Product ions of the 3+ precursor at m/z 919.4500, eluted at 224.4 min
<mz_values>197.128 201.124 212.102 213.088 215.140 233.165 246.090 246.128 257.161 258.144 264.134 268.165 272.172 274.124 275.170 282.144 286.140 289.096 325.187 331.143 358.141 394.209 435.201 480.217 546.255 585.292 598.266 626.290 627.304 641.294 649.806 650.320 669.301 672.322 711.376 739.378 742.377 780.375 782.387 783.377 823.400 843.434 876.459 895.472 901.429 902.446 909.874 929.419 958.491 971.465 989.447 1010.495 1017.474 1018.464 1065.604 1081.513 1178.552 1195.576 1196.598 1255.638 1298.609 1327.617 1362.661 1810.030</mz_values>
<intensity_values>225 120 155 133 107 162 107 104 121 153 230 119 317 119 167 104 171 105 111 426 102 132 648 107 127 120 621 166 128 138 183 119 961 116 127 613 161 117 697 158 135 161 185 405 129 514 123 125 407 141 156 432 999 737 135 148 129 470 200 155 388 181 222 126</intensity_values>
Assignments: 275.170: y2, 435.201: y3, 598.266: y4, 669.301: y5, 782.387: y6, 895.472: y7, 1010.495: y8, 1195.576: y10, 197.128: b2, 626.290: b7, 739.378: b8, 902.446: b9, 1017.474: b10, 257.161: y2-H2O, 258.144: y2-NH3, 1178.552: y10-NH3, 1298.609: b13-H2O, 212.102: internal GPG, 213.088: internal DP, 215.140: internal TI, 246.090: internal MN, 268.165: internal PGL, 289.096: internal C[Carbamidomethyl]Q, 325.187: internal GPGL, 546.255: internal PGLYD
Possible sequences: {"PVMSGPGLYDPTTIMNADILAYC[Carbamidomethyl]QK picked at isotope +1": "90%"}
Mods: carbamidomethylation on C23
Molecular formula: C121H191N29O38S3
Calculated mass: 2754.3067 Da
Matched intensity: 56%
Cleavages seen: 13 of 24
Protein: Protein cornichon homolog 1 (CNIH1, O95406)
Protein positions: 93-117
Organism: Homo sapiens
Measured neutral mass: 2755.328 Da (M+1 peak)
Residues whose order the peaks leave open: P1-V2, M3-G7, P11-M15, N16-A17, Q24-K25

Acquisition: The biological material was derived from Homo sapiens. Sample conditions: material: colon mucosa biopsy (sigmoid); clinical group: healthy control; method: nanoLC C18, Q Exactive Plus, positive DDA, label-free. The proteins had been digested by trypsin. Fragmentation used: HCD.